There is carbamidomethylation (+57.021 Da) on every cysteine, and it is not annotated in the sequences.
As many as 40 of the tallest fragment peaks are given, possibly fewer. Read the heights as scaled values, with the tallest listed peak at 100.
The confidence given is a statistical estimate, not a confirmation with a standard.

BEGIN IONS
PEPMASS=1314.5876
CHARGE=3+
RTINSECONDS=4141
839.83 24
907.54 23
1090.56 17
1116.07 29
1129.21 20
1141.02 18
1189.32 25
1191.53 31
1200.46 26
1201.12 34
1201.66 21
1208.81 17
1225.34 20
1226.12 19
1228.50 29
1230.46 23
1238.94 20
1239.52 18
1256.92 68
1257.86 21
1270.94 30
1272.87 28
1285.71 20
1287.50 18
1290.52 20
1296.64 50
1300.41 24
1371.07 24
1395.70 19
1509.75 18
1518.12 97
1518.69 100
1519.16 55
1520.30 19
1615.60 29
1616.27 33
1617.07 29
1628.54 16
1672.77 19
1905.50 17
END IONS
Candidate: GAQQVNLPVPEGCTDPVAENFDPTARSDDGTCVYN(+0.98)F (outside chance, 30%) or GAQQVNLPVPEGCTDPVAEN(+0.98)FDPTARSDDGTCVYNF (outside chance, 10%) or GAQQVNLPVPEGCTDPVAENFDPTARSDDGTCVYNF isolated at M+1 (outside chance, 5%)
Labelled peaks for the first candidate: 907.54 is b9; 1090.56 is y19²⁺; 1287.50 is y23-H2O²⁺; 1296.64 is y23²⁺; 1518.12 is y27²⁺; 1616.27 is y29²⁺; 1672.77 is y30²⁺

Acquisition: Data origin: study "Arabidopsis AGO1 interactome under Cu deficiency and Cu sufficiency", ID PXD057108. The biological material was derived from Arabidopsis thaliana. Experimental condition: strain: Col-0; material: seedlings; time: 12 days growth; extract: Strep-Tactin affinity purification of TST-AGO1 complexes. Proteins were subjected to digestion with trypsin. Fragmentation: CID; instrument: Orbitrap Fusion. Fragment m/z values are accurate only to about 0.5.